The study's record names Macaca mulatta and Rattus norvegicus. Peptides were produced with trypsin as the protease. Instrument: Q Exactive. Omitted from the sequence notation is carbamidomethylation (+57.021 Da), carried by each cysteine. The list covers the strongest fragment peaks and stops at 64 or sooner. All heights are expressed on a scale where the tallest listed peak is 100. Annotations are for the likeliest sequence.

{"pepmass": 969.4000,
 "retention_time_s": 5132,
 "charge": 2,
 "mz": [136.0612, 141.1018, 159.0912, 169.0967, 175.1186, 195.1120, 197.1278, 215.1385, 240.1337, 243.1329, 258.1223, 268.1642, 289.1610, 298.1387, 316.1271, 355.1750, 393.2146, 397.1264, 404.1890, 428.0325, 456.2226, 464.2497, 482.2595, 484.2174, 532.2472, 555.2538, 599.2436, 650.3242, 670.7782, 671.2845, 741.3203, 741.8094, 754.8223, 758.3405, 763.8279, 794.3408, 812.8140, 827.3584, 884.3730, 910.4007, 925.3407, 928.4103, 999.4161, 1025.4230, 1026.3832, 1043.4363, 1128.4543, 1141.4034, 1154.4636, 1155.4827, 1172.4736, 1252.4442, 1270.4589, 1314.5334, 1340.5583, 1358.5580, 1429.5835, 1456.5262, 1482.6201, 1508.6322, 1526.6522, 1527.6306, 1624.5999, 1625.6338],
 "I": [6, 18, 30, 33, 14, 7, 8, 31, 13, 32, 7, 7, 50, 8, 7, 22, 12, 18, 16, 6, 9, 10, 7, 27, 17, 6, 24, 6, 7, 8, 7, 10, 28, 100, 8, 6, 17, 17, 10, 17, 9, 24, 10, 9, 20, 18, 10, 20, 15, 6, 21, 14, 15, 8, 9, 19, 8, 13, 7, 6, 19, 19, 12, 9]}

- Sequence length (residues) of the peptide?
  It contains 16 residues.

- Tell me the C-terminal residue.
  Arginine (R)

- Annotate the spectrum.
  758.3405 is y6; 289.1610 is y2; 169.0967 is AP internal; 243.1329 is b2; 215.1385 is a2; 159.0912 is imm. W; 484.2174 is PAWE internal; 928.4103 is y8-H3PO4; 599.2436 is PAWED internal; 355.1750 is PAW internal; 1172.4736 is y10-H3PO4; 1141.4034 is y9; 1026.3832 is y8; 1526.6522 is y13-H3PO4; 1358.5580 is y11-H3PO4; 141.1018 is AP-CO internal; 1043.4363 is y9-H3PO4; 827.3584 is y7-H3PO4; 532.2472 is y4; 812.8140 is y13++; 404.1890 is y3; 1270.4589 is y10; 175.1186 is y1; 1252.4442 is y10-H2O; 240.1337 is APA internal; 1456.5262 is y11; 1624.5999 is y13; 393.2146 is b4-H2O; 464.2497 is b5-H2O; 925.3407 is y7; 763.8279 is y13-H3PO4++; 1429.5835 is y12-H3PO4; 316.1271 is WE internal; 741.3203 is y6-NH3; 258.1223 is AW internal; 482.2595 is b5; 650.3242 is b6-H2O

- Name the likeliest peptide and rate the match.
  ELAPAWEDTS[Phospho]PEQDNR (99%)

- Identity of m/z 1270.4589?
  The peak at m/z 1270.4589 is y10: the last 10 residues (EDTSPEQDNR), charge 1+.

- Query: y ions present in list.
  y1, y2, y3, y4, y6, y7, y8, y9, y10, y11 and y13.